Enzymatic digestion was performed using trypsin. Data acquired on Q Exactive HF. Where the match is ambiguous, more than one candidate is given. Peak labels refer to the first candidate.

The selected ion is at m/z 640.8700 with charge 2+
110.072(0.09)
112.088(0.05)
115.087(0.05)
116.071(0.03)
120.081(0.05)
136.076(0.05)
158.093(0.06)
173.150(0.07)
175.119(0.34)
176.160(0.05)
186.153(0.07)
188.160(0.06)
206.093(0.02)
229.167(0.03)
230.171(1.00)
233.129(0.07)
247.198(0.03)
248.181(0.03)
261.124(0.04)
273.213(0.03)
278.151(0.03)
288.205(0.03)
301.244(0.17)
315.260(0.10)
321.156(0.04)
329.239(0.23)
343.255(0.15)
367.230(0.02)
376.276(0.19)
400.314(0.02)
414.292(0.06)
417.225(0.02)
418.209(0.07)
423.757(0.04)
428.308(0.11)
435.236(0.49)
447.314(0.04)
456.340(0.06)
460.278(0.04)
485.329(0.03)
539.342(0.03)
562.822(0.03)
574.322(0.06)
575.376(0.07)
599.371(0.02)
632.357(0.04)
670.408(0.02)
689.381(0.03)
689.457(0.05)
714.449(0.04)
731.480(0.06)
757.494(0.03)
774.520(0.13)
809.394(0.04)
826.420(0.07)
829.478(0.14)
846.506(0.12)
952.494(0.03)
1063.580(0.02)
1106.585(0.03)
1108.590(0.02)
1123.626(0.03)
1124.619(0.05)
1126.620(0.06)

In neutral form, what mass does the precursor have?
Multiplying (m/z − 1.00728) by 2 gives a neutral mass of 1279.725 Da.

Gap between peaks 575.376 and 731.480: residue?
The match is arginine (R): gap 156.104, residue mass 156.101.

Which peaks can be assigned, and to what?
m/z 112.088: Imm-R-17
m/z 120.081: Imm-F
m/z 136.076: Imm-Y
m/z 158.093: y1-17
m/z 175.119: y1
m/z 230.171: intact tag
m/z 233.129: internal-PY-28
m/z 261.124: internal-PY
m/z 301.244: a1
m/z 321.156: y2-17
m/z 329.239: b1
m/z 400.314: a2
m/z 417.225: y3-18
m/z 418.209: y3-17
m/z 423.757: b5^2
m/z 428.308: b2
m/z 435.236: y3
m/z 575.376: b3
m/z 632.357: parent-17^2
m/z 714.449: b4-17
m/z 731.480: b4
m/z 829.478: b5-17
m/z 846.506: b5
m/z 952.494: y7

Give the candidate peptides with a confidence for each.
{"[TMT6plex]-VVFRDPYR": "99%"}